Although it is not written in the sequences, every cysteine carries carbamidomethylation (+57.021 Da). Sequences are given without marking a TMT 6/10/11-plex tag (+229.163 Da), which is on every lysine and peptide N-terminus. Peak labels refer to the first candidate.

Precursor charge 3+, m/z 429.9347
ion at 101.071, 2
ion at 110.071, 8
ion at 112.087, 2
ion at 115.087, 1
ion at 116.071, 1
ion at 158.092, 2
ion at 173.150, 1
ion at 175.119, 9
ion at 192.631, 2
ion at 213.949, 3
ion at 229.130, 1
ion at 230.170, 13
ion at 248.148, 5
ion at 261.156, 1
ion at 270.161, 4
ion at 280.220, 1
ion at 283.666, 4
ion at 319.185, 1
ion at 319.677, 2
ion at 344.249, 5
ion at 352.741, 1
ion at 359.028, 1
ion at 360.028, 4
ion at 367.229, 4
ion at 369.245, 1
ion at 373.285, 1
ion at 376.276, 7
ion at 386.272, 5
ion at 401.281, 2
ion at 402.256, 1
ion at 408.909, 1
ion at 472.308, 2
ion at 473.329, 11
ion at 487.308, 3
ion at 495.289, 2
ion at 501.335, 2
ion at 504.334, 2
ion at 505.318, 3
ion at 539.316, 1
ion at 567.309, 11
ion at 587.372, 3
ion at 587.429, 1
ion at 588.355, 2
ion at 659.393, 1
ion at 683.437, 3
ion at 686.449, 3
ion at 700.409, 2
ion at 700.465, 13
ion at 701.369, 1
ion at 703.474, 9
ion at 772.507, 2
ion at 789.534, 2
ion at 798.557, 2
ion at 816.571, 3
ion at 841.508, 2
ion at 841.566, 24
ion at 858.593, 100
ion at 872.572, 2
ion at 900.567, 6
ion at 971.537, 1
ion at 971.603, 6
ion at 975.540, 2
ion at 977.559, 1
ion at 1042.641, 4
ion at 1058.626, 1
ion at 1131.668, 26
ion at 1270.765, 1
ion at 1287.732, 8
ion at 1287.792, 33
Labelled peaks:
175.12: y1+
701.37: y7+
587.43: b1+
772.51: b3+
900.57: b4+
971.60: b5+
1042.64: b6+
158.09: y1-NH3+
229.13: y2-NH3+
872.57: a4+
1287.79: parent+
101.07: Q immonium
112.09: R-NH3 immonium
230.17: cleaved tag
Proposed peptide: KANQAAAR
Match confidence: very likely
PTMs: only the fixed ones | Elemental formula: C49[13C]8H100N16[15N]2O15 | Intensity explained: 21% | Bonds covered: 6 of 7 | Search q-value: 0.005 | Source protein: NF-X1-type zinc finger protein NFXL1 (NFXL1, Q6ZNB6) | Position in protein: 91-98 | Observed mass: 1286.782 Da | Residues the ladder does not order: A2-N3

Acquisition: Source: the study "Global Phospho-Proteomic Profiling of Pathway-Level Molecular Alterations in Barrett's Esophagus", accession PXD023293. The origin of the sample is Homo sapiens. Sample details: material: esophageal biopsy; multiplexed: Barrett's esophagus, paired adjacent normal and non-Barrett's control biopsies. Peptides were produced with trypsin as the protease. Instrument | Q Exactive HF-X. Note that fragments of known charge are reported as if singly charged.